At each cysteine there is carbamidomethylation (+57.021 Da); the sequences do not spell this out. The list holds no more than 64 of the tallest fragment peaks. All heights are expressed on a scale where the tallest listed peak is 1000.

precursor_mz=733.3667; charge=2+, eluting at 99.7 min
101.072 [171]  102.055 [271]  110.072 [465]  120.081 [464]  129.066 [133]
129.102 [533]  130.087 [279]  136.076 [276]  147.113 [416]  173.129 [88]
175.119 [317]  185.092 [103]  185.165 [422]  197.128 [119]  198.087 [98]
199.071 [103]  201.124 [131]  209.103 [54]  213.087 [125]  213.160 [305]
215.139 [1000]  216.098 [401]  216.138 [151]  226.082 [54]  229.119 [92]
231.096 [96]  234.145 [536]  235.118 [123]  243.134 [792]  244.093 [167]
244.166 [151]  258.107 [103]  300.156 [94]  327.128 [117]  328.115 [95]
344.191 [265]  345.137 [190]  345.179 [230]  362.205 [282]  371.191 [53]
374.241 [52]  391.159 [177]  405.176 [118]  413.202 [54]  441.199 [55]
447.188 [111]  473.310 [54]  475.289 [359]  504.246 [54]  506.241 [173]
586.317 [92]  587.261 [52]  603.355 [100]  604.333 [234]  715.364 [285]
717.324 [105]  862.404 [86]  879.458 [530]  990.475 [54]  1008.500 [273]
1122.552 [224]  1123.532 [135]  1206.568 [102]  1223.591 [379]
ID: LETNEFQQ[Deamidated]LQSK, high
Monoisotopic mass: 1464.7096 Da
Intensity explained: 68%
Cleavages seen: 9 of 11
Protein: Inhibitor of nuclear factor kappa-B kinase-interacting protein (IKBIP, Q70UQ0)
Position in protein: 81-92
Taxon: Homo sapiens
Residues whose order the peaks leave open: L1-E2, F6-Q7
Annotated peaks: imm. Q at 101.072; imm. E at 102.055; imm. F at 120.081; y1-H2O+ at 129.102; y1-NH3+ at 130.087; y1+ at 147.113; internal-TN-H2O at 198.087; internal-ET-H2O at 213.087; a2+ at 215.139; internal-TN at 216.098; y2-H2O+ at 216.138; internal-NE-H2O at 226.082; internal-ET at 231.096; y2+ at 234.145; b2+ at 243.134; internal-NE at 244.093; internal-QQ[Deamidated] at 258.107; y3-H2O+ at 344.191; y3-NH3+ at 345.179; y3+ at 362.205; internal-QQ[Deamidated]L at 371.191; internal-NEF at 391.159; internal-EFQ at 405.176; b4-NH3+ at 441.199; y4+ at 475.289; y5-H2O+ at 586.317; y5+ at 604.333; y6-NH3+ at 715.364; b7+ at 862.404; y7+ at 879.458; y8+ at 1008.500; y9+ at 1122.552; y10-NH3+ at 1206.568; y10+ at 1223.591

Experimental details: Biological source: Homo sapiens. Conditions of this sample: material: cell line; strain: HEYA8. Digestion of the proteins employed trypsin. Fragmentation type: HCD.